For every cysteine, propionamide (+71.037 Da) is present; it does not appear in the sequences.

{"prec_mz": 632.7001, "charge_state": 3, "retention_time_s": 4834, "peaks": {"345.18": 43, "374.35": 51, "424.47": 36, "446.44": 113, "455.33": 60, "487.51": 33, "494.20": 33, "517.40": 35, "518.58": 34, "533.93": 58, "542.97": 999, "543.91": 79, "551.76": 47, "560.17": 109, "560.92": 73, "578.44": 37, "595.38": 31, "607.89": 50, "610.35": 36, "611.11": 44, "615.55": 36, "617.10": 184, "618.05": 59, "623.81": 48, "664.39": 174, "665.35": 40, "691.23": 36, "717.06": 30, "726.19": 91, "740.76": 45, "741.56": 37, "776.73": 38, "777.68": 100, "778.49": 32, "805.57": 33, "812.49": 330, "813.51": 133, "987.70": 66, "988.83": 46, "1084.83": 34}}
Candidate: KPVVSTEAPPIIFATPTK 99%
PTMs: none
Chemical formula: C89H146N20O25
Intensity explained: 75%
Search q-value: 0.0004
From protein: Cytochrome c oxidase subunit 7A2-like, mitochondrial (COX7A2L, O14548)
Organism: Homo sapiens
Precursor neutral mass: 1895.078 Da
Order taken from the database: K1-V4, S5-E7, P10-I11, P16-K18
Marked peaks: 345.18: y3+, 424.47: b4+, 446.44: y4+ or b9-H2O++, 455.33: b9++, 517.40: y5+, 542.97: y10++, 560.17: b11++, 578.44: y11++, 595.38: b6-NH3+, 617.10: b12++, 664.39: y6+, 665.35: y6+ isotope, 726.19: b14++, 776.73: b15++, 777.68: y7+ or y15-H2O++, 812.49: b8+, 813.51: b8+ isotope, 987.70: y9+, 988.83: y9+ isotope, 1084.83: y10+

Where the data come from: Source organism: Homo sapiens. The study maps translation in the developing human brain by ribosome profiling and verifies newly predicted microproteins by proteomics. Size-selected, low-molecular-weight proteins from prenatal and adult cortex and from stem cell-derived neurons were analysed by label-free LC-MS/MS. The sample: material: neurons. Proteins were cut into peptides with trypsin. Spectra from LTQ Orbitrap Velos, fragmentation method CID. Expect fragment mass errors of up to 0.5 m/z.